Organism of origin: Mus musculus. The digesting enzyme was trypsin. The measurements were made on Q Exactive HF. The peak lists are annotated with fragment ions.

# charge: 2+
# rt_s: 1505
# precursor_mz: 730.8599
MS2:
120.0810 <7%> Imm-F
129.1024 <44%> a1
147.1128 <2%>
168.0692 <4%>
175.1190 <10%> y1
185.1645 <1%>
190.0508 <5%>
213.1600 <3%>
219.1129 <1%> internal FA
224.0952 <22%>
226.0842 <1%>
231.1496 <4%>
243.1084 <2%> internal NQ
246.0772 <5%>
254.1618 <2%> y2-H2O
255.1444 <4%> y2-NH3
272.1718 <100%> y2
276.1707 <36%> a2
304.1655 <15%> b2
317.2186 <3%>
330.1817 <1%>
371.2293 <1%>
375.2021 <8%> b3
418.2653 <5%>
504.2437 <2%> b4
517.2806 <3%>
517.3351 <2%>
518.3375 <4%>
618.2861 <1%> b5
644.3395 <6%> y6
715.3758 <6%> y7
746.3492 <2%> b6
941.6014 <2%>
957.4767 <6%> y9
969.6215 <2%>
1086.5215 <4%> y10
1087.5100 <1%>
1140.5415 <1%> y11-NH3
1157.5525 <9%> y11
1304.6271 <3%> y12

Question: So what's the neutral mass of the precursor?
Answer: 1459.705 Da, which is the difference m/z − 1.00728 multiplied by 2.

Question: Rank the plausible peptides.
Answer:
1. [+57.0215]-VFAENQAGLSDPR (90%)